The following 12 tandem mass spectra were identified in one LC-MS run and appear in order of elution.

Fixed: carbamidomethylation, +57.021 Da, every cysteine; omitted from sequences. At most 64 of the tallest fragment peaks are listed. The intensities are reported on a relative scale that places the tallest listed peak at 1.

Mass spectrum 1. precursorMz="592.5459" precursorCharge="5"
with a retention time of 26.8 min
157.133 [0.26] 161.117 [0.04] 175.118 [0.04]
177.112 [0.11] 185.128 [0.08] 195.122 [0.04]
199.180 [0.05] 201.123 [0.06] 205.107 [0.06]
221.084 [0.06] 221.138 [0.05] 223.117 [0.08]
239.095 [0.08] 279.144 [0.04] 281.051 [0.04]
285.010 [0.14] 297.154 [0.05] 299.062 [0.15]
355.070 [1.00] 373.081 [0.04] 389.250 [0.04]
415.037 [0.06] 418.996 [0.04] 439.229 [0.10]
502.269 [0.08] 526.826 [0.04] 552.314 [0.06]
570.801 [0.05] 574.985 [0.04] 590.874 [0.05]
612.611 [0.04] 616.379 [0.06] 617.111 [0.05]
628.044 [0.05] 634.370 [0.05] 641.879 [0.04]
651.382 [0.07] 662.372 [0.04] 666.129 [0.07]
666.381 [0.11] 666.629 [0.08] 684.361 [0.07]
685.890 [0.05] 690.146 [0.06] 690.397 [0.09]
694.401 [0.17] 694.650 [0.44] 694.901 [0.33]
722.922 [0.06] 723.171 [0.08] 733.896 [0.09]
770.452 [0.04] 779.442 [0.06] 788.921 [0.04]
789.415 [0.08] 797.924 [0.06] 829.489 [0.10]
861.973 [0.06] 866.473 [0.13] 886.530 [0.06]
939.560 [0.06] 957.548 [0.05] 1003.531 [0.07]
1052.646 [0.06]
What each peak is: 175.118 (y1); 439.229 (y3); 552.314 (y4); 651.382 (y5); 779.442 (y6); 866.473 (y7); 1003.531 (y8); 502.269 (y8 2+); 570.801 (y9 2+); 684.361 (y11 2+); 733.896 (y12 2+); 797.924 (y13 2+); 861.973 (y14 2+); 574.985 (y14 3+); 185.128 (b2); 788.921 (y13-H2O 2+); 789.415 (y13-NH3 2+); 157.133 (a2)
Match: ALIELREKGLIKQVVQHHSQVIYTR (almost certain, 99%)
Theoretical neutral mass: 2957.6927 Da
Precursor error: +0.1 ppm
Share of listed intensity explained: 24%
From protein: Small ribosomal subunit protein eS25 (RpS25, P48588)
Location: 86-110
Species: Drosophila melanogaster

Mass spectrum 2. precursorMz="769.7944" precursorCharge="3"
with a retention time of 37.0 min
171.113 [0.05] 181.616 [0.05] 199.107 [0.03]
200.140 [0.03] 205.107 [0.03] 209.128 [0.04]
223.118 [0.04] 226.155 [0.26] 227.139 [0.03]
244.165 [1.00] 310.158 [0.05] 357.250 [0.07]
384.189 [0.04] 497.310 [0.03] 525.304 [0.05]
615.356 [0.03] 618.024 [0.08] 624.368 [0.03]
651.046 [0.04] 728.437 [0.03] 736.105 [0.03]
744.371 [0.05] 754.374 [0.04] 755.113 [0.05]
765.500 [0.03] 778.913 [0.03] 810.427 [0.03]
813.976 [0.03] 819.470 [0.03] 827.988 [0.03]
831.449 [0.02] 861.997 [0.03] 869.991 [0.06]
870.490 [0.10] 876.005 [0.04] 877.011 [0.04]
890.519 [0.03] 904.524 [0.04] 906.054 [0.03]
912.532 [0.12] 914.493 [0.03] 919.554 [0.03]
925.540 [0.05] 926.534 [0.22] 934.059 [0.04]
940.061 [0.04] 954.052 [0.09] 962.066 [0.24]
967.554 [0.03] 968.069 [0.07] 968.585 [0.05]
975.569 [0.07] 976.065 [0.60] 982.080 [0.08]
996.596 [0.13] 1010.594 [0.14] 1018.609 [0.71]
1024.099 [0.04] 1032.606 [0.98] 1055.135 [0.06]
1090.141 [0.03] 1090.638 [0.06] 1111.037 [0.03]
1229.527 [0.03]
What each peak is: 244.165 (y2); 357.250 (y3); 906.054 (y15 2+); 1055.135 (y18 2+); 199.107 (b2); 384.189 (b4); 869.991 (b15 2+); 926.534 (b16 2+); 976.065 (b17 2+); 1032.606 (b18 2+); 226.155 (y2-H2O); 227.139 (y2-NH3); 967.554 (b17-NH3 2+); 1024.099 (b18-NH3 2+); 171.113 (a2); 870.490 (b15 2+ isotope)
Match: TPGQILIRYQVQRANIVIPK (highly likely, 90%)
Theoretical neutral mass: 2306.3587 Da
Precursor error: +1.2 ppm
Share of listed intensity explained: 54%
From protein: Aldo-keto reductase 1B (Ar1, M9PF61)
Location: 277-296
Species: Drosophila melanogaster

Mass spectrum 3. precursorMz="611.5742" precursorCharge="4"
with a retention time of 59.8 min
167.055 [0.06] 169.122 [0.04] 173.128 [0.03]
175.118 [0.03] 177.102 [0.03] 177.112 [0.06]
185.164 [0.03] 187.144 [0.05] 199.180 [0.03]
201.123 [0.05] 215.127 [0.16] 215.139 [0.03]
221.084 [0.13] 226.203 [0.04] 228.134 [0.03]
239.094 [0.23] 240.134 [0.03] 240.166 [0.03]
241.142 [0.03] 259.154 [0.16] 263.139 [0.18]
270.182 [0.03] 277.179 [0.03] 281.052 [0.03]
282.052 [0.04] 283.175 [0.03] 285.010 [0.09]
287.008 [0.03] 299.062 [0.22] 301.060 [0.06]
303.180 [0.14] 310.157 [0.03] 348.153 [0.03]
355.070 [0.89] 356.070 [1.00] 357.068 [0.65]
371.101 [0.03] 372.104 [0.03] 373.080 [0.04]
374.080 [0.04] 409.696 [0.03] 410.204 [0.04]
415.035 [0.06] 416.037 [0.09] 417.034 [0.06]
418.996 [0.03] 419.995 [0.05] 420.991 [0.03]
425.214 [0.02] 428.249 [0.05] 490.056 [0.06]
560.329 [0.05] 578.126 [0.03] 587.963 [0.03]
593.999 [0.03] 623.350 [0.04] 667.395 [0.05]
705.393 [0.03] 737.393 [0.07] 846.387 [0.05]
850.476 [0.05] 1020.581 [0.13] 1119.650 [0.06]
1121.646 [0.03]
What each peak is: 623.350 (y5); 737.393 (y6); 850.476 (y7); 1020.581 (y9); 1119.650 (y10); 560.329 (y10 2+); 667.395 (y12 2+); 846.387 (b7)
Match: MPEKCTVYTTLVGLLNAKNYK (highly likely, 90%)
Theoretical neutral mass: 2442.2651 Da
Precursor error: +1.1 ppm
Share of listed intensity explained: 8%
From protein: Nuclear cap-binding protein subunit 1 (Cbp80, Q7K4N3)
Location: 82-102
Species: Drosophila melanogaster

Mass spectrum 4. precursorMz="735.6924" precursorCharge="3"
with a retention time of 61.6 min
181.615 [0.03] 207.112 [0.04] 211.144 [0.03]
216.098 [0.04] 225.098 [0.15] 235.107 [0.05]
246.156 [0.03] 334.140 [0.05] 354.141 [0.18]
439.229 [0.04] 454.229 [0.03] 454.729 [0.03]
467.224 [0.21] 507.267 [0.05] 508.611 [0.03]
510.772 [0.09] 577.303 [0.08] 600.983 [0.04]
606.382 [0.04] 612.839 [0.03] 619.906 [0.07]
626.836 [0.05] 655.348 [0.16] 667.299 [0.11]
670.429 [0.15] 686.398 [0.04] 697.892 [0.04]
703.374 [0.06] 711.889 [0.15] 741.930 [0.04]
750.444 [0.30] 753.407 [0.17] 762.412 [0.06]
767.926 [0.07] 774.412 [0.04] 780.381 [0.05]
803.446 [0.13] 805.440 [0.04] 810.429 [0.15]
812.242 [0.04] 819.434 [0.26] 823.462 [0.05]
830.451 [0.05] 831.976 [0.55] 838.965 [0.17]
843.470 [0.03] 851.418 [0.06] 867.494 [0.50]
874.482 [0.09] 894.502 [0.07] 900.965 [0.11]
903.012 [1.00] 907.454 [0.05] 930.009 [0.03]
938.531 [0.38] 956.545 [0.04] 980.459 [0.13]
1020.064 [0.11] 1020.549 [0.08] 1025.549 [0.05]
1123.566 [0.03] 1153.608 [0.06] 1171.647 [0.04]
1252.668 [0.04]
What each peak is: 246.156 (y2); 703.374 (y7); 774.412 (y8); 1123.566 (y11); 900.965 (y17 2+); 980.459 (b18 2+)
Match: ICMLDNHVVMAFAGLTADAR (highly likely, 90%)
Theoretical neutral mass: 2204.0541 Da
Precursor error: +0.6 ppm
Share of listed intensity explained: 6%
From protein: Proteasome subunit alpha type-7-1 (Prosalpha4, P22769)
Location: 64-83
Species: Drosophila melanogaster

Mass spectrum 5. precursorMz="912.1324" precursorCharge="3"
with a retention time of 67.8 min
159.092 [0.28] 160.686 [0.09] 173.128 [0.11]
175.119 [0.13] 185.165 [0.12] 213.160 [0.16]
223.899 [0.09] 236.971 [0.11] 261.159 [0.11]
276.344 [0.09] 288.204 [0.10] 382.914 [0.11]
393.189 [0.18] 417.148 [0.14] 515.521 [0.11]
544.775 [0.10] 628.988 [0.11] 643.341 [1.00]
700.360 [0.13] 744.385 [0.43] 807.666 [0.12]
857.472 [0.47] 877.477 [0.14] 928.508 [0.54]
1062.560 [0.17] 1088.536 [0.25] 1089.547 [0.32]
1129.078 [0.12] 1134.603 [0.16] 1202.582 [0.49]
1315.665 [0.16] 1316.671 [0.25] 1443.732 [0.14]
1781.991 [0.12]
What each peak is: 175.119 (y1); 288.204 (y2); 643.341 (y5); 744.385 (y6); 857.472 (y7); 928.508 (y8); 1088.536 (y9); 544.775 (y9 2+); 1202.582 (y10); 1315.665 (y11); 1443.732 (y12); 1062.560 (b9); 261.159 (FL internal); 159.092 (W immonium); 1089.547 (y9 isotope); 1316.671 (y11 isotope)
Match: SKDLATFLWASAQLNCALTPEEIR (highly likely, 90%)
Theoretical neutral mass: 2733.3796 Da
Precursor error: -1.5 ppm
Share of listed intensity explained: 69%
From protein: LD45607p (CG31879, Q7KTG0)
Location: 330-353
Species: Drosophila melanogaster

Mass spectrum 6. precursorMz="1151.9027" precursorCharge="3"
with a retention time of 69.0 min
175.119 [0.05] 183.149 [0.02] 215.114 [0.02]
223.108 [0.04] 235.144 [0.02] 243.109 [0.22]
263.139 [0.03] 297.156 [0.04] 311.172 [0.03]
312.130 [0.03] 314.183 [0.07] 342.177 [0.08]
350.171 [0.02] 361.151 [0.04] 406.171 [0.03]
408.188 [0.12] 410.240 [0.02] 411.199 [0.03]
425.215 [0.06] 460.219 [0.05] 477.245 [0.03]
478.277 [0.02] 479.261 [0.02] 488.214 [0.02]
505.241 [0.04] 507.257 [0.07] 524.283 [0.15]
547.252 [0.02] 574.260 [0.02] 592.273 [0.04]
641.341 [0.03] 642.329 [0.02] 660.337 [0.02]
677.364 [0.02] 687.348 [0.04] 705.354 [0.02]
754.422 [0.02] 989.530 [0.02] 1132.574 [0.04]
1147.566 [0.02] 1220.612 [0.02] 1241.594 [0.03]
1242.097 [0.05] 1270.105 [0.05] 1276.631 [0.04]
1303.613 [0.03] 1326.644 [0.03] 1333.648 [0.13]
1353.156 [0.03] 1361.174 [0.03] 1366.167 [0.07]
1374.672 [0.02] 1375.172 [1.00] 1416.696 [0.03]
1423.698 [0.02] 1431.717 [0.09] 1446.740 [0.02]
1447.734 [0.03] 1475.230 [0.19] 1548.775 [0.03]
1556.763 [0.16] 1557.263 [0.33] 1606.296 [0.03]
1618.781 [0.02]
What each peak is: 175.119 (y1); 478.277 (y4); 641.341 (y5); 754.422 (y6); 1132.574 (y10); 1276.631 (y12); 1333.648 (y13); 1446.740 (y14); 1147.566 (y21 2+); 1241.594 (y23 2+); 1270.105 (y24 2+); 1326.644 (y25 2+); 1375.172 (y26 2+); 1431.717 (y27 2+); 1475.230 (y28 2+); 1556.763 (y29 2+); 1606.296 (y30 2+); 243.109 (b3); 342.177 (b4); 505.241 (b5); 592.273 (b6); 705.354 (b7); 1366.167 (y26-H2O 2+); 488.214 (b5-NH3); 574.260 (b6-H2O); 687.348 (b7-H2O); 215.114 (a3); 314.183 (a4); 477.245 (a5); 677.364 (a7); 235.144 (VY-CO internal); 263.139 (VY internal); 350.171 (VYS internal); 1242.097 (y23 2+ isotope); 1447.734 (y14 isotope); 1557.263 (y29 2+ isotope)
Match: GGQVYSIPLGGMLTRESCTIGGSGSSFIYGFVR (almost certain, 99%)
Theoretical neutral mass: 3452.6857 Da
Precursor error: +0.2 ppm
Share of listed intensity explained: 75%
From protein: Proteasome subunit beta (Prosbeta1, Q95SA6)
Location: 123-155
Species: Drosophila melanogaster

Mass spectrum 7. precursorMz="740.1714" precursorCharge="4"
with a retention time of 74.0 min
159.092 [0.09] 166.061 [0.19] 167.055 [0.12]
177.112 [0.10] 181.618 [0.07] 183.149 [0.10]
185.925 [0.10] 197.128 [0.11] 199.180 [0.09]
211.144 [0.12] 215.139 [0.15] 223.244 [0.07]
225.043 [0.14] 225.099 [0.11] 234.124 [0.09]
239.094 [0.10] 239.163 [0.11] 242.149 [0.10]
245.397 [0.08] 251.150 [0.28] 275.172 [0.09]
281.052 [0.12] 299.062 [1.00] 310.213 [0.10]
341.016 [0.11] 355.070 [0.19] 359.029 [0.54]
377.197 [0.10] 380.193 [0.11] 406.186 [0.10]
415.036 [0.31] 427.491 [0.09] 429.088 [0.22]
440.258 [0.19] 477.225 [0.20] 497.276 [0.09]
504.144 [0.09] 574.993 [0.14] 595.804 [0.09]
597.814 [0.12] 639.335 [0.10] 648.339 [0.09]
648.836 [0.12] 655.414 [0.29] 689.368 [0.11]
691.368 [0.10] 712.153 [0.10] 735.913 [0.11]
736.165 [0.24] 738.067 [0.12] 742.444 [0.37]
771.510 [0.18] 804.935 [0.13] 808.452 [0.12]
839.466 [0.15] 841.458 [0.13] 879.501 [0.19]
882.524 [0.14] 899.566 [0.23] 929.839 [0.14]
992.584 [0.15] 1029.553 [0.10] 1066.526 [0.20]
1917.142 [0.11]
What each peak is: 275.172 (y2); 655.414 (y6); 742.444 (y7); 879.501 (y8); 440.258 (y8 2+); 992.584 (y9); 882.524 (y16 2+); 251.150 (b2); 380.193 (b3); 477.225 (b8 2+); 1066.526 (b9); 597.814 (b10 2+); 648.339 (b11 2+); 639.335 (b11-H2O 2+); 735.913 (prec-NH3 4+); 648.836 (b11 2+ isotope); 736.165 (prec-NH3 4+ isotope)
Match: IHESDRNTIKTLIVTLMLHSPVALQK (highly likely, 90%)
Theoretical neutral mass: 2956.6532 Da
Precursor error: +1.1 ppm
Share of listed intensity explained: 30%
From protein: Exportin-2 (Cse1, Q9XZU1)
Location: 87-112
Species: Drosophila melanogaster

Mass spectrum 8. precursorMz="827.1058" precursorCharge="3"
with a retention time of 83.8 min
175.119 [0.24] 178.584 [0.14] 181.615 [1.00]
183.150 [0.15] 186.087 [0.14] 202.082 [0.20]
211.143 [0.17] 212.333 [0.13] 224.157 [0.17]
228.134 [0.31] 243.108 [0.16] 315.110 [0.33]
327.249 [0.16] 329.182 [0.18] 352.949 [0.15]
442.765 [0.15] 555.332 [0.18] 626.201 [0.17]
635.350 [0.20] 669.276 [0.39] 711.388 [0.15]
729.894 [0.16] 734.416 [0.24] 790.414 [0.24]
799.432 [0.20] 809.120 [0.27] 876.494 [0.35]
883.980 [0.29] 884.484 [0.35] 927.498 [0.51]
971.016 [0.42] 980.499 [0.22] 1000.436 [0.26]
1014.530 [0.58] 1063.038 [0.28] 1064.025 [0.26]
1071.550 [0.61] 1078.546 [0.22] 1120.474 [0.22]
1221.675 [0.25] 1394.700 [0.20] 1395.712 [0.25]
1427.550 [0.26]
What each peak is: 175.119 (y1); 980.499 (y8); 1221.675 (y10); 734.416 (y12 2+); 883.980 (y15 2+); 927.498 (y16 2+); 971.016 (y17 2+); 1014.530 (y18 2+); 1071.550 (y19 2+); 790.414 (y13-NH3 2+); 1063.038 (y19-NH3 2+); 884.484 (y15 2+ isotope)
Match: [Gln->pyro-Glu]-QIINSSSGIEFVKLALCEFGKR (highly likely, 90%)
Theoretical neutral mass: 2478.2941 Da
Precursor error: +0.6 ppm
Share of listed intensity explained: 37%
From protein: Lethal (3) 80Fj, isoform A (l(3)80Fj, Q7PLL6)
Location: 582-603
Species: Drosophila melanogaster

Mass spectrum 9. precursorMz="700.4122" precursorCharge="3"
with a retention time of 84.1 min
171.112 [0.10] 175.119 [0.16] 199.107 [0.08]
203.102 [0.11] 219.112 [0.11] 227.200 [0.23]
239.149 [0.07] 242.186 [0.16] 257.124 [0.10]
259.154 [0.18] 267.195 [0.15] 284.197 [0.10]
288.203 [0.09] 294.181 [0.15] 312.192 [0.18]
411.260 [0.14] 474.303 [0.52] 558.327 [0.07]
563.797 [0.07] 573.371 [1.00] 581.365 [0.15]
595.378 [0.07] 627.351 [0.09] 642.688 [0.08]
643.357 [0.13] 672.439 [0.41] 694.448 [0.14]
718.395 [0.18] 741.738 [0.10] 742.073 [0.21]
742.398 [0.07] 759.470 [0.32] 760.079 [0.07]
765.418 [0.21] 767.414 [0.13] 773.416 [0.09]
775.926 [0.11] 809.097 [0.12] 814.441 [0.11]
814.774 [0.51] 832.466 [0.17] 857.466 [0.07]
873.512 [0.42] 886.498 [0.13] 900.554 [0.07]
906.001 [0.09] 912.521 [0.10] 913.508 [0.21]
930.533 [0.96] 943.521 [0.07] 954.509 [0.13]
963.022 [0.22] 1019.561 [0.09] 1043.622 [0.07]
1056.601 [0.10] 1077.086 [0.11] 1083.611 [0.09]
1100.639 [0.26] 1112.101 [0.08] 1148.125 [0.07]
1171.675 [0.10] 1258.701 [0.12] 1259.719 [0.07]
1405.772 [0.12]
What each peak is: 175.119 (y1); 288.203 (y2); 474.303 (y4); 573.371 (y5); 672.439 (y6); 759.470 (y7); 873.512 (y8); 930.533 (y9); 1043.622 (y10); 1100.639 (y11); 1171.675 (y12); 1258.701 (y13); 1405.772 (y14); 171.112 (b2); 284.197 (b3); 595.378 (b6); 694.448 (b7); 1056.601 (b11); 912.521 (y9-H2O); 913.508 (y9-NH3); 1083.611 (y11-NH3); 199.107 (PT internal); 294.181 (IPT-H2O internal); 312.192 (IPT internal); 411.260 (PTLV internal); 558.327 (PTLVF internal)
Match: LGIPTLVFSAGLGNSVVSVLR (almost certain, 99%)
Theoretical neutral mass: 2098.2150 Da
Precursor error: -0.1 ppm
Share of listed intensity explained: 56%
From protein: 7-methylguanosine phosphate-specific 5'-nucleotidase (cN-IIIB, Q9W197)
Location: 163-183
Species: Drosophila melanogaster

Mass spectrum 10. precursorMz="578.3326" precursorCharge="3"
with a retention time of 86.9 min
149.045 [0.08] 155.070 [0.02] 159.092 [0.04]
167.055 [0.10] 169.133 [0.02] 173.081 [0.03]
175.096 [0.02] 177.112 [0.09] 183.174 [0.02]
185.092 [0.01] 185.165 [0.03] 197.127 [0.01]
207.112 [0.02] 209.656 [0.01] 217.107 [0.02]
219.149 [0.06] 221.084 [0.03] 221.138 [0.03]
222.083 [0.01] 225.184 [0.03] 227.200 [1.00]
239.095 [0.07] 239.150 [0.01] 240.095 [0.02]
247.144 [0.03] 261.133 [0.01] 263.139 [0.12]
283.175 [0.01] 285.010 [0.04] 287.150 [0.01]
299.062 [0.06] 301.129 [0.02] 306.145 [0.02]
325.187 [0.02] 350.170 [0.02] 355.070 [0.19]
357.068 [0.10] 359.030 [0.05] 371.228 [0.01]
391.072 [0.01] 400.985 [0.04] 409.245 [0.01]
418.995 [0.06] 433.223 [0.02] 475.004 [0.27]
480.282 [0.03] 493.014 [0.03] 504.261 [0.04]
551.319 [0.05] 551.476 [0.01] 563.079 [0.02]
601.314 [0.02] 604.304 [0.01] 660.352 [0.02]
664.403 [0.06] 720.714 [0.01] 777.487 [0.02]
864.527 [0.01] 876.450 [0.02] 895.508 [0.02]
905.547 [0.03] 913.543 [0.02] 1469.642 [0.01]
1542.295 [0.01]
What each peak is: 409.245 (y3); 480.282 (y4); 551.319 (y5); 664.403 (y6); 777.487 (y7); 905.547 (y8); 247.144 (b2); 433.223 (b3); 504.261 (b4); 601.314 (b5); 219.149 (a2); 159.092 (W immonium)
Match: FVWAPVQQLLAAYVK (highly likely, 90%)
Theoretical neutral mass: 1731.9712 Da
Precursor error: +2.7 ppm
Share of listed intensity explained: 12%
From protein: Uncharacterized protein (Dmel\CG4554, Q9W246)
Location: 674-688
Species: Drosophila melanogaster

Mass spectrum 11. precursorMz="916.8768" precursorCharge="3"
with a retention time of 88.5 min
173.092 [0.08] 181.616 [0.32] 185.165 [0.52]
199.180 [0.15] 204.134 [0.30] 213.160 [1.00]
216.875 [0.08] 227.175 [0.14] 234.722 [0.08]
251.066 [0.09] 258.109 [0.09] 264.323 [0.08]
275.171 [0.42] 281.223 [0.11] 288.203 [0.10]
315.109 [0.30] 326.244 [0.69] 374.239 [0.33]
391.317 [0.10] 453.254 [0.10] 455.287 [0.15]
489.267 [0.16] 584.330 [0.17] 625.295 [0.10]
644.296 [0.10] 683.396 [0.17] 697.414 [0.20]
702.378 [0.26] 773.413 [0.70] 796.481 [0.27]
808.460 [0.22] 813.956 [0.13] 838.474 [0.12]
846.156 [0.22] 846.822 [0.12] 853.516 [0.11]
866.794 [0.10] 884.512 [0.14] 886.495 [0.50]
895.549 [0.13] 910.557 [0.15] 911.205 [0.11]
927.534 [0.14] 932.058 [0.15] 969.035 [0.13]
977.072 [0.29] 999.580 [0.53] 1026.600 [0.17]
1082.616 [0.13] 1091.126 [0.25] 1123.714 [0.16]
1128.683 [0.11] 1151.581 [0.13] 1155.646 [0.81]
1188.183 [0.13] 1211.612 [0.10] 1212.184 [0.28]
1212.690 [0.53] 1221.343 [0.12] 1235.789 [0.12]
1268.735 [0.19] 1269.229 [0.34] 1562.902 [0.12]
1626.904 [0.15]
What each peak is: 204.134 (y2); 275.171 (y3); 374.239 (y4); 489.267 (y5); 702.378 (y7); 773.413 (y8); 886.495 (y9); 999.580 (y10); 1626.904 (y15); 813.956 (y15 2+); 927.534 (y17 2+); 977.072 (y18 2+); 1026.600 (y19 2+); 1091.126 (y20 2+); 1155.646 (y21 2+); 1212.184 (y22 2+); 808.460 (y22 3+); 1268.735 (y23 2+); 846.156 (y23 3+); 213.160 (b2); 326.244 (b3); 697.414 (b6); 796.481 (b7); 895.549 (b8); 1235.789 (b11); 932.058 (b16 2+); 1188.183 (b21 2+); 1082.616 (y20-NH3 2+); 185.165 (a2); 911.205 (prec-NH3 3+); 199.180 (LL-CO internal); 227.175 (LL internal); 258.109 (QE internal); 1212.690 (y22 2+ isotope); 1269.229 (y23 2+ isotope)
Match: VLLLEEVVKVIQEEKLLANVDVAGK (almost certain, 99%)
Theoretical neutral mass: 2747.6048 Da
Precursor error: +1.4 ppm
Share of listed intensity explained: 74%
From protein: (S)-3-amino-2-methylpropionate transaminase (Gabat, Q8MYV0)
Location: 376-400
Species: Drosophila melanogaster

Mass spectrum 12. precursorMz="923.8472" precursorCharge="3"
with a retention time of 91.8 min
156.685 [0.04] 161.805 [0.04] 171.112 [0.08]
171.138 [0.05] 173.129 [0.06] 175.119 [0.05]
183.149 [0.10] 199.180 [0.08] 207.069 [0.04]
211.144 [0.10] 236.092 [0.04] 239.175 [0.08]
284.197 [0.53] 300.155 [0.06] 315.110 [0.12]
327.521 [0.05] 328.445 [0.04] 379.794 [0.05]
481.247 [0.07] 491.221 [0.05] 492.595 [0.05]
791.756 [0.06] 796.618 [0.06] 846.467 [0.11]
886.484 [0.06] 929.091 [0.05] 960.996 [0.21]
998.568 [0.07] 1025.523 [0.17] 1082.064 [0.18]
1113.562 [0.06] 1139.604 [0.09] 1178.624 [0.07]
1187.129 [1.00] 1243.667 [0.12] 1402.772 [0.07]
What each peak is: 175.119 (y1); 846.467 (y15 2+); 960.996 (y18 2+); 1025.523 (y19 2+); 1082.064 (y20 2+); 1187.129 (y22 2+); 1243.667 (y23 2+); 171.112 (b2); 284.197 (b3); 1178.624 (y22-NH3 2+); 183.149 (LP-CO internal); 211.144 (LP internal); 300.155 (LEG internal)
Match: GIILPLLEGGDCTLREAIIFGSVVAR (highly likely, 90%)
Theoretical neutral mass: 2768.5259 Da
Precursor error: -2.2 ppm
Share of listed intensity explained: 67%
From protein: Bystin (bys, P51406)
Location: 270-295
Species: Drosophila melanogaster

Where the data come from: Source organism: Drosophila melanogaster. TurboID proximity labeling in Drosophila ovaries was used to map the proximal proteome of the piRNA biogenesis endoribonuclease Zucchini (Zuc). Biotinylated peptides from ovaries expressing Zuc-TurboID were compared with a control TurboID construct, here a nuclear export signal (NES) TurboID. Ovaries lysed in SDS, acetone precipitated, urea denatured, reduced, alkylated, trypsin digested; biotinylated peptides enriched on streptavidin beads and eluted with acetonitrile/TFA; label-free LC-MS/MS on Orbitrap Eclipse. The sample: material: ovary; extract: streptavidin-enriched biotinylated peptides. Protease used: trypsin. Setup: Orbitrap Eclipse, HCD.